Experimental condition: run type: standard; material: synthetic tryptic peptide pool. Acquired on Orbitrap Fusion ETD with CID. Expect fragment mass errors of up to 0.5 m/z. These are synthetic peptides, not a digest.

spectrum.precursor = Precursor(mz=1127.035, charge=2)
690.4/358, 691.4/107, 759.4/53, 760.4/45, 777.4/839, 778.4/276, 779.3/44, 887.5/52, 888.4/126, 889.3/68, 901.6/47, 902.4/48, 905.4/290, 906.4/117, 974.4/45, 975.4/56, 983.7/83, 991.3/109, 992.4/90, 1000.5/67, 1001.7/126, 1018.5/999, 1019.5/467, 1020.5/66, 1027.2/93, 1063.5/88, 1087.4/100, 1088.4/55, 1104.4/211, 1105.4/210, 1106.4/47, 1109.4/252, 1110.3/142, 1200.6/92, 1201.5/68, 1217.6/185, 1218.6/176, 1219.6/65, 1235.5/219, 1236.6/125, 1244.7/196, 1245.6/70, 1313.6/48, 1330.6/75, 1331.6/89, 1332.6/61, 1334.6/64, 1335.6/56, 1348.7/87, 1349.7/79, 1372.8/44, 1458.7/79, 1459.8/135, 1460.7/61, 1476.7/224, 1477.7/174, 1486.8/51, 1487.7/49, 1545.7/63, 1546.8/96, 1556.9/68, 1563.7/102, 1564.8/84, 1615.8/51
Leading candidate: EASYSNDNQIILQSPSSNGTK
Estimated confidence: 99%
Backbone bonds with an ion: 9 of 20
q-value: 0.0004
Interpreted peaks: 690.4 = y7; 777.4 = y8; 905.4 = y9; 1018.5 = y10; 1244.7 = y12; 1372.8 = y13; 1486.8 = y14; 983.7 = y18++; 1027.2 = y19++; 1235.5 = b11; 1348.7 = b12; 1476.7 = b13; 1563.7 = b14; 759.4 = y8-H2O; 888.4 = y9-NH3; 1000.5 = y10-H2O; 991.3 = b9-H2O; 1104.4 = b10-H2O; 1217.6 = b11-H2O; 1330.6 = b12-H2O; 1331.6 = b12-NH3; 1458.7 = b13-H2O; 1459.8 = b13-NH3; 1545.7 = b14-H2O; 1546.8 = b14-NH3; 691.4 = y7 iso1; 778.4 = y8 iso1; 889.3 = y9-NH3 iso1; 906.4 = y9 iso1; 1019.5 = y10 iso1; 1218.6 = b11-H2O iso1; 1236.6 = b11 iso1; 1245.6 = y12 iso1; 1332.6 = b12-NH3 iso1; 1349.7 = b12 iso1; 1460.7 = b13-NH3 iso1; 1477.7 = b13 iso1; 1487.7 = y14 iso1; 1564.8 = b14 iso1